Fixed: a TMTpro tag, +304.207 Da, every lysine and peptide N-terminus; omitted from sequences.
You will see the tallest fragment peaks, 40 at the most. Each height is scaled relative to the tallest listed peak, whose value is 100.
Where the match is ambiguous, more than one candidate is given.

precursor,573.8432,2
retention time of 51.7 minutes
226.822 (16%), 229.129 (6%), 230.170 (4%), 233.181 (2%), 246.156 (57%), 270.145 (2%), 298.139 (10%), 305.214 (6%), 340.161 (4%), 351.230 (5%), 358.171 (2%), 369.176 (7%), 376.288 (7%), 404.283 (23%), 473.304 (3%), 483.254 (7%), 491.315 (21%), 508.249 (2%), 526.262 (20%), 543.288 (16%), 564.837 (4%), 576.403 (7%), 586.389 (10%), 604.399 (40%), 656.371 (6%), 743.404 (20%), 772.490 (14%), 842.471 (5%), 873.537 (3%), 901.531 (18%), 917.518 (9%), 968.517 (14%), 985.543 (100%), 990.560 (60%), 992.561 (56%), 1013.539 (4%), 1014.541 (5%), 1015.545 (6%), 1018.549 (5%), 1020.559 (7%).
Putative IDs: {"VSLPAEAR": "99%"}
Backbone bonds with an ion: 5 of 7
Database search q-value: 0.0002
Source protein: Uncharacterized protein (Bd0991, Q6MP73)
Protein's organism: Bdellovibrio bacteriovorus
Residues whose order the peaks leave open: P4-A5, A7-R8
Ion assignments:
229.129 y2-NH3
246.156 y2
298.139 int PAE
305.214 tag ion
358.171 y3-NH3
369.176 int PAEA
376.288 a1
404.283 b1
473.304 b2-H2O
491.315 b2
526.262 y5-NH3
543.288 y5
564.837 p-H2O^2
576.403 a3
586.389 b3-H2O
604.399 b3
656.371 y6
743.404 y7
772.490 b5
873.537 a6
901.531 b6

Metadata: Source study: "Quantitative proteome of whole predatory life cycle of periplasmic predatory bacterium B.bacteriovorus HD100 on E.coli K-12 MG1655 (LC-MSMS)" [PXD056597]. The specimen is from Bdellovibrio bacteriovorus HD100. Conditions of this sample: strain: HD100 and K-12 MG1655; material: cell pellet; genotype: wild type; medium: Ca/HEPES buffer. Cleavage enzyme: trypsin. Note that the instrument was Orbitrap Fusion Lumos.